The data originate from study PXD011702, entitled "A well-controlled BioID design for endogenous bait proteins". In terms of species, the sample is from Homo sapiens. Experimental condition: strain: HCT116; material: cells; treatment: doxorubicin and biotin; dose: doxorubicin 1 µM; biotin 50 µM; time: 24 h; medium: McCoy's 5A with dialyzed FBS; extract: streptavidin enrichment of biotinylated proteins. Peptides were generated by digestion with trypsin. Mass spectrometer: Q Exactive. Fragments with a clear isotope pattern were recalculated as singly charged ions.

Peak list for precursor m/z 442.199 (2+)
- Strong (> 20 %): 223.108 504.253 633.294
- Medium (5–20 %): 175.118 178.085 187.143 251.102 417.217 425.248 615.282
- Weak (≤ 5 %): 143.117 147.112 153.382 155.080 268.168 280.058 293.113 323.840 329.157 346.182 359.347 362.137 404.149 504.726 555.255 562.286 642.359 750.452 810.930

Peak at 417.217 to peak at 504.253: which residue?
A difference of 87.036 is observed; it matches serine (S), residue mass 87.032.

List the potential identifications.
SYESANGR - confident

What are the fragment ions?
175.118 y1, 346.182 y3, 417.217 y4, 504.253 y5, 633.294 y6, 251.102 b2, 329.157 y3-NH3, 615.282 y6-H2O, 362.137 b3-H2O, 223.108 a2, 293.113 YE internal

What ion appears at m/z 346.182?
The peak at m/z 346.182 comes from y3, that is, the last 3 residues (NGR), charge 1+.

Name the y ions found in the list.
y1, y3, y4, y5 and y6.

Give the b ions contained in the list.
b2.

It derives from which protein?
Putative RNA-binding protein Luc7-like 2 (LUC7L2, Q9Y383), residues 370 to 377.